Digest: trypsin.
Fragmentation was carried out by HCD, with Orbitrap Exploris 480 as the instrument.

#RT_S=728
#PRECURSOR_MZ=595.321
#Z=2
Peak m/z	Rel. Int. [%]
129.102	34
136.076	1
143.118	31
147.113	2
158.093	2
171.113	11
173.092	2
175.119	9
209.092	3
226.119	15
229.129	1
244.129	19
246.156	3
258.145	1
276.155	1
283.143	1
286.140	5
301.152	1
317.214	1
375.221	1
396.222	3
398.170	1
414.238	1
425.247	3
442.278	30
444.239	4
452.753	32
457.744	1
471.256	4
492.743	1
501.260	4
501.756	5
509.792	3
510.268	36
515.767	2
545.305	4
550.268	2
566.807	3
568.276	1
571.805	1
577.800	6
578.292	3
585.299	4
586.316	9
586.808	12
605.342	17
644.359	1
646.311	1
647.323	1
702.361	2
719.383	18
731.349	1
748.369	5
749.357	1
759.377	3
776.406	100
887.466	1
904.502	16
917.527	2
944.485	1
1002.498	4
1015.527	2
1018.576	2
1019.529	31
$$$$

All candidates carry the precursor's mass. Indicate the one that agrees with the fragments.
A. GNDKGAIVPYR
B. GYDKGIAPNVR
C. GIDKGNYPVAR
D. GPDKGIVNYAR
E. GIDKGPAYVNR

It's C: GIDKGNYPVAR.

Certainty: 0.99
Ions assigned: 136.076 = imm Y, 143.118 = a2, 158.093 = y1-NH3, 171.113 = b2, 175.119 = y1, 229.129 = y2-NH3, 244.129 = DK internal, 246.156 = y2, 258.145 = a3, 286.140 = b3, 301.152 = DKG internal, 396.222 = b4-H2O, 414.238 = b4, 425.247 = y4-NH3, 442.278 = y4, 444.239 = y8-NH3++, 452.753 = y8++, 471.256 = b5, 501.260 = y9-H2O++, 501.756 = y9-NH3++, 510.268 = y9++, 566.807 = y10++, 568.276 = b6-NH3, 585.299 = b6, 586.316 = p-H2O++, 586.808 = p-NH3++, 605.342 = y5, 702.361 = y6-NH3, 719.383 = y6, 748.369 = b7, 759.377 = y7-NH3, 776.406 = y7, 887.466 = y8-NH3, 904.502 = y8, 944.485 = b9, 1002.498 = y9-NH3, 1015.527 = b10, 1019.529 = y9